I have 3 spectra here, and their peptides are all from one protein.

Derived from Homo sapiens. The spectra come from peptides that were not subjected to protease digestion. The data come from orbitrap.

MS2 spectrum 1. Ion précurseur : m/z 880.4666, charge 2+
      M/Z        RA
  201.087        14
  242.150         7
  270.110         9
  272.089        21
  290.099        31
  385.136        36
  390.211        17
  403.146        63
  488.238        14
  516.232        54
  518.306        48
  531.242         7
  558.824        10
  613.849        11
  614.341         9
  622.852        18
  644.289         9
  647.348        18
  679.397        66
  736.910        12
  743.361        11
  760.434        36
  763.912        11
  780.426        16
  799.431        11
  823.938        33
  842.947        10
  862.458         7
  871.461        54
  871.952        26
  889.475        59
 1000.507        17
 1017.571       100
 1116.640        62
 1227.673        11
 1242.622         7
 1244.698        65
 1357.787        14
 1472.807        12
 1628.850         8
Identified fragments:
y4: 390.211
y5: 518.306
y6: 647.348
y7: 760.434
y8: 889.475
y9: 1017.571
y10: 1116.640
y10^2: 558.824
y11: 1244.698
y11^2: 622.852
y12: 1357.787
y12^2: 679.397
y13: 1472.807
y13^2: 736.910
y14^2: 780.426
y15^2: 823.938
b2: 201.087
b4: 403.146
b5: 516.232
b6: 644.289
b7: 743.361
b8: 871.461
b9: 1000.507
b11: 1242.622
b13^2: 763.912
b14^2: 799.431
b15^2: 842.947
y11-NH3: 1227.673
y11-H2O^2: 613.849
y11-NH3^2: 614.341
y15-H2O: 1628.850
b3-H2O: 270.110
b4-H2O: 385.136
a5: 488.238
precursor-NH3^2: 871.952
internal IQ: 242.150
internal SSD-H2O: 272.089
internal SSD: 290.099
Candidate sequences: {"[+42.0106]-ASSDIQVKELEKRASG": "firm, 99%"}

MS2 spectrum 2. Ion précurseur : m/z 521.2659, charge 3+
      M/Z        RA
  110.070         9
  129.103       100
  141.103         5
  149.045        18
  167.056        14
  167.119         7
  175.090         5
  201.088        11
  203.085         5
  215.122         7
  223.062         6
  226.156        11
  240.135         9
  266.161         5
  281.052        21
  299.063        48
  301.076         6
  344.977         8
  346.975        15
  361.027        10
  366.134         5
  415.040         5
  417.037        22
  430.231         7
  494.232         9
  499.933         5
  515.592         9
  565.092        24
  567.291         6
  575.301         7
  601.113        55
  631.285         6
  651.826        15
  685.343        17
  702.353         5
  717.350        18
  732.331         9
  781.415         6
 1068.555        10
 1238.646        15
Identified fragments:
y3: 366.134
y4: 494.232
y5: 631.285
y6: 732.331
y11^2: 651.826
b6: 717.350
b9: 1068.555
y2-H2O: 201.088
y4-CH4SO: 430.231
y5-CH4SO: 567.291
y11-CH4SO: 1238.646
precursor-CH4SO^3: 499.933
precursor-NH3^3: 515.592
imm. H: 110.070
Candidate sequences: {"KMAEEKLTHKM[+15.9949]EA": "firm, 99%"}

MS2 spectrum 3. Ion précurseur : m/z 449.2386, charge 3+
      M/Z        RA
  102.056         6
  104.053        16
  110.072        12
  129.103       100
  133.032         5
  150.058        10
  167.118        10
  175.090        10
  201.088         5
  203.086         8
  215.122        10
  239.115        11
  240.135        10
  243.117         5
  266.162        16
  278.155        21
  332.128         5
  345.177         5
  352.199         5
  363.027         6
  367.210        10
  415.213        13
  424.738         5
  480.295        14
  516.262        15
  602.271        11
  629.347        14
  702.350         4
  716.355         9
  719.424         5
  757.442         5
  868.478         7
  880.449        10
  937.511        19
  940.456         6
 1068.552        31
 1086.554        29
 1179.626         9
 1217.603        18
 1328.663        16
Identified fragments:
y1: 150.058
y2: 278.155
y3: 415.213
y4: 516.262
y5: 629.347
y6: 757.442
y9: 1086.554
y10: 1217.603
b9: 1068.552
y7-H2O: 868.478
b2-NH3: 243.117
b10-NH3: 1179.626
internal MAE: 332.128
internal LTH: 352.199
internal THK: 367.210
internal KLTH: 480.295
imm. E: 102.056
imm. M: 104.053
imm. H: 110.072
Candidate sequences: {"KMAEEKLTHKM": "firm, 99%"}

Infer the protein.
Stathmin (STMN1, P16949).

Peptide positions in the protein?
ASSDIQVKELEKRASG (2-17), KMAEEKLTHKM (95-105), KMAEEKLTHKMEA (95-107).

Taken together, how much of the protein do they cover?
29 of 149 residues, which is 19%.